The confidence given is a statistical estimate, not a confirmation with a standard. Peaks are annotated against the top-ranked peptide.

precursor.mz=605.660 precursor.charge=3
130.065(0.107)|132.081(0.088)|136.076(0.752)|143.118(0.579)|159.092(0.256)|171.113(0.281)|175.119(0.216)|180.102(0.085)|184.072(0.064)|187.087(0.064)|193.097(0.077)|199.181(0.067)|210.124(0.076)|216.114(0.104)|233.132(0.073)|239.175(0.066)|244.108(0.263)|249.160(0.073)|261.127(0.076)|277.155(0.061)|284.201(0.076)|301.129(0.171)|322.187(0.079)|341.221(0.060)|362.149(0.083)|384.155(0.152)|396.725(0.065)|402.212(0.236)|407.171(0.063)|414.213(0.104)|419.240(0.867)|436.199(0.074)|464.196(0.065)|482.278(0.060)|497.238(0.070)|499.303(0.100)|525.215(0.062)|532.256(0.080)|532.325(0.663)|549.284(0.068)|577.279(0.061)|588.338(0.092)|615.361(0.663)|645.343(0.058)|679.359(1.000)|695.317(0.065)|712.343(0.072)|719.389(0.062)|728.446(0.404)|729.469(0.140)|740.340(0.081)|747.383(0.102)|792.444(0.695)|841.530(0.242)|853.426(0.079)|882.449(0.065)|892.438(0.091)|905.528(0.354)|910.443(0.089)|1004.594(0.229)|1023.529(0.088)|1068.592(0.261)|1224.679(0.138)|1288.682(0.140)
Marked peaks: {"175.119": "y1", "322.187": "y2", "419.240": "y3", "210.124": "y3++", "532.325": "y4", "679.359": "y5", "792.444": "y6", "396.725": "y6++", "905.528": "y7", "1068.592": "y8", "1288.682": "y10", "171.113": "b2", "341.221": "b4", "747.383": "b7", "910.443": "b8", "1023.529": "b9", "402.212": "y3-NH3", "615.361": "y5-CH4SO", "728.446": "y6-CH4SO", "841.530": "y7-CH4SO", "1004.594": "y8-CH4SO", "1224.679": "y10-CH4SO", "892.438": "b8-H2O", "143.118": "a2", "719.389": "a7", "882.449": "a8", "216.114": "GW-CO internal", "233.132": "IM(+15.99)-CO internal", "244.108": "GW internal", "249.160": "YL-CO internal", "261.127": "IM(+15.99) internal", "277.155": "YL internal", "301.129": "GWG internal", "384.155": "GYY internal", "407.171": "WGY internal", "414.213": "LGWG internal", "464.196": "GWGY internal", "497.238": "GYYL internal", "136.076": "imm(Y)", "159.092": "imm(W)"}
Candidate: GLLGWGYYLIM(+15.99)LPFR (near certain, 99%)
Mods: oxidation on M11
Chemical formula: C90H131N19O19S
Monoisotopic mass: 1813.9589 Da
Backbone bonds with an ion: 11 of 14
Protein match: FAS-associated factor 2 (FAF2, Q96CS3)
Residues: 90-104
Neutral mass: 1813.958 Da
Stretches of unproven order: G1-L2, L3-G4, G6-Y7

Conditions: The sample was prepared from Homo sapiens. Proteins were proteolysed with trypsin. Fragmentation = HCD.